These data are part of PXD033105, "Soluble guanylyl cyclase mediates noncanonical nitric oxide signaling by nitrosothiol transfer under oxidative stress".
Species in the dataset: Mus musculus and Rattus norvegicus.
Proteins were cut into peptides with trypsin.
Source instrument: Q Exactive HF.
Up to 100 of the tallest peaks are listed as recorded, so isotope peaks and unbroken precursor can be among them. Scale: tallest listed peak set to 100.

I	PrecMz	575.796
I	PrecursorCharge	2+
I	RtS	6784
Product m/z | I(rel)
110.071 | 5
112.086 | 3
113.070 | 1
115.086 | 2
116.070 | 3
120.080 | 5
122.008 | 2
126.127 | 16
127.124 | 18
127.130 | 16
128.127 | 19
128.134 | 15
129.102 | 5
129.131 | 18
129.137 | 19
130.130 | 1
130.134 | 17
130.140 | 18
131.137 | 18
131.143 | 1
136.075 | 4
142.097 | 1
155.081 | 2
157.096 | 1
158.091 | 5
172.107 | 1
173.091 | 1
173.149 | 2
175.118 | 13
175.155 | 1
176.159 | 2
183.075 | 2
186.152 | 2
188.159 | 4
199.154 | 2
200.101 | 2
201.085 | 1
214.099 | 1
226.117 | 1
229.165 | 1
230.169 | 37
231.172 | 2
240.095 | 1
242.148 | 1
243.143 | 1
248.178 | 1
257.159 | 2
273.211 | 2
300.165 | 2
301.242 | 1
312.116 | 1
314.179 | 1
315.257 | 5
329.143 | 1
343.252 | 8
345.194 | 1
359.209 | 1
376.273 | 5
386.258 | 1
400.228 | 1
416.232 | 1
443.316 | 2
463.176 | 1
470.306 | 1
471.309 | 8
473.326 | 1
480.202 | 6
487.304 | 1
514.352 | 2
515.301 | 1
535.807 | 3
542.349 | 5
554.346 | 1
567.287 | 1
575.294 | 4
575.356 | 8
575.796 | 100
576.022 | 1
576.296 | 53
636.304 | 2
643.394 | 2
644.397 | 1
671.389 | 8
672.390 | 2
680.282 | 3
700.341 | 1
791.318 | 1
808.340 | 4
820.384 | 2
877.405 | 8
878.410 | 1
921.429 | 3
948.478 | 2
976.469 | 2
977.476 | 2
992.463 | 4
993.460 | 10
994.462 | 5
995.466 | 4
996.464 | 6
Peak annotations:
y(1) +R 175.118
y(4) +C[Methylthio]GV 480.202
y(6) +AE 680.282
y(7) +Q 808.340
b(1) +[TMT6plex]-L 343.252
b(2) +Q 471.309
b(3) +A 542.349
b(4) +E 671.389
b(5) +C[Methylthio] 820.384
b(6) +G 877.405
b(7) +V 976.469
y(1)-NH3 158.091
y(2)-NH3 257.159
y(3)-NH3 314.179
y(4)-NH3 463.176
y(7)-NH3 791.318
a(1) 315.257
a(2) 443.316
a(3) 514.352
a(4) 643.394
a(7) 948.478
precursor-NH3++ 567.287
precursor++ 575.796
internal QAE 329.143
immonium R-NH3 112.086
intact tag 230.169
reporter ion 126.127
reporter ion 127.124
reporter ion 127.130
reporter ion 128.127
reporter ion 128.134
reporter ion 129.131
reporter ion 129.137
reporter ion 130.130
reporter ion 130.134
reporter ion 130.140
reporter ion 131.137
reporter ion 131.143
intact tag iso1 231.172
precursor++ iso1 576.296
a(4) iso1 644.397
b(4) iso1 672.390
b(6) iso1 878.410
b(7) iso1 977.476
Possible identities:
1. [TMT6plex]-LQAEC[Methylthio]GVR (prob. 99%)
Modifications: a TMT 6/10/11-plex tag on the N-terminus and methylthio (MMTS) blocking on C5
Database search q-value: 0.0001
Measured neutral mass: 1149.577 Da
Stretches of unproven order: none